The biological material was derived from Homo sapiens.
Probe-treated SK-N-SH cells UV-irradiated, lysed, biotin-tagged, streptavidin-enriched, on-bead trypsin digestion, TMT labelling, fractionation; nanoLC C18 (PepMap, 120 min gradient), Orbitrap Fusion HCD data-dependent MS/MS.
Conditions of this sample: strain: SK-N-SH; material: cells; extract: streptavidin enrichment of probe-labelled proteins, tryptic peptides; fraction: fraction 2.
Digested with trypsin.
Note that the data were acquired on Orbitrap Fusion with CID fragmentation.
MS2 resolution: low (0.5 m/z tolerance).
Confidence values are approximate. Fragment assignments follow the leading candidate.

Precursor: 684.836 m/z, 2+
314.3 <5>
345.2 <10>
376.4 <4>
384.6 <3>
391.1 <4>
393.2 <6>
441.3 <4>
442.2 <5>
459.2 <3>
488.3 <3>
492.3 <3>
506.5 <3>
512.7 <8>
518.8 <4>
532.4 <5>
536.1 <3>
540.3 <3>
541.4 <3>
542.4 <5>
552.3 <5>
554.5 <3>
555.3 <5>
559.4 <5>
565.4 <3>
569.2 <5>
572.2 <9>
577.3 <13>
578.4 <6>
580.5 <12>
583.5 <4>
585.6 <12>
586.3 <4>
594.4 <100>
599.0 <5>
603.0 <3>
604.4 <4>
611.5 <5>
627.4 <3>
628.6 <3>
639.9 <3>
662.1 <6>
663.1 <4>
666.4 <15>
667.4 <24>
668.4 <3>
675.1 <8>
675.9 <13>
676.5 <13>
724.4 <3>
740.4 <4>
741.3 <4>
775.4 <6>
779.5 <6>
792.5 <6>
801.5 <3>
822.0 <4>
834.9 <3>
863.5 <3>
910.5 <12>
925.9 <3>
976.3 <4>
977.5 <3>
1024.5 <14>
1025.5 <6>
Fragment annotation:
m/z 345.2: y2+ +YY
m/z 459.2: y3+ +N
m/z 572.2: y4+ +L
m/z 393.2: b1+ +[TMT6plex]-Y
m/z 577.3: b3+ +PS
m/z 740.4: b4+ +Y
m/z 910.5: b6+ +GL
m/z 1024.5: b7+ +N
m/z 559.4: b3-H2O+
m/z 675.9: parent-H2O++
m/z 578.4: b3+ iso1
m/z 1025.5: b7+ iso1
Suggested sequence: [TMT6plex]-YPSYGLNYY - 99%
Modified residues: a TMT 6/10/11-plex tag on the N-terminus; Monoisotopic mass: 1367.6601 Da; Matched intensity: 22%; Backbone bonds with an ion: 6 of 8; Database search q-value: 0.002; From protein: Kappa-casein (CSN3, P02668); Protein's organism: Bos taurus; Termini: one end was not made by the enzyme; Residues whose order the peaks leave open: P2-S3